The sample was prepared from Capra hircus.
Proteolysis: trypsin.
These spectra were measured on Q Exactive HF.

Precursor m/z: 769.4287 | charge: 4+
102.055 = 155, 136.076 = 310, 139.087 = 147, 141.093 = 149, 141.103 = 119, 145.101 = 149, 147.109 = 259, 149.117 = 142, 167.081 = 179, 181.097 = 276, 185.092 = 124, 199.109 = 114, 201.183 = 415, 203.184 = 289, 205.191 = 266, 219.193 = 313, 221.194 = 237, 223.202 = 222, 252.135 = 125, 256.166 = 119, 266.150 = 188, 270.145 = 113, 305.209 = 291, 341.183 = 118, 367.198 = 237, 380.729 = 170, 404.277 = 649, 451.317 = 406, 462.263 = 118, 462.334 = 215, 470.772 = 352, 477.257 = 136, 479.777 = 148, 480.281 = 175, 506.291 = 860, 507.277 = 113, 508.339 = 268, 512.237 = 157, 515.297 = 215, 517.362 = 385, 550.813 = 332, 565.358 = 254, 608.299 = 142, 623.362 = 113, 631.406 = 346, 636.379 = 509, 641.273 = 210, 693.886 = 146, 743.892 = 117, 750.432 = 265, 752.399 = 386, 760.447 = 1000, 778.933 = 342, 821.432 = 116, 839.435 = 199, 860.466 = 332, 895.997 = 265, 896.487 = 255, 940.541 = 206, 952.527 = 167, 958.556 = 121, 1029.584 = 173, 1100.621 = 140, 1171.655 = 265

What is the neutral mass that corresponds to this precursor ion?
3073.686 Da, which is the difference m/z − 1.00728 multiplied by 4.

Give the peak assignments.
imm. E 102.055, imm. Y 136.076, int. PT-H2O 181.097, int. PT 199.109, int. PTA-H2O 252.135, int. AAL 256.166, int. PTA 270.145, tag ion 305.209, int. PTAA 341.183, b1 404.277, y1 451.317, b2 517.362, y2 623.362, b3 631.406, y5^2 636.379, y6^2 693.886, y7^2 750.432, y3 752.399, b4 760.447, y8^2 778.933, y4-H2O 821.432, y4 839.435, y9^2 860.466, y10^2 895.997, b6-H2O 940.541, y11^2 952.527, b6 958.556, b7 1029.584, b8 1100.621, b9 1171.655

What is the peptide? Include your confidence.
(+304.21)-VINEPTAAALAYGLDK(+304.21)SED(+57.02)K(+304.21), 85%

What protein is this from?
Stress-70 protein, mitochondrial (HSPA9, A0A452FBM2), residues 219 to 238; the same sequence is also encoded elsewhere (other genes: 1).

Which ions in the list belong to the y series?
y1, y2, y3, y4, y5, y6, y7, y8, y9, y10 and y11.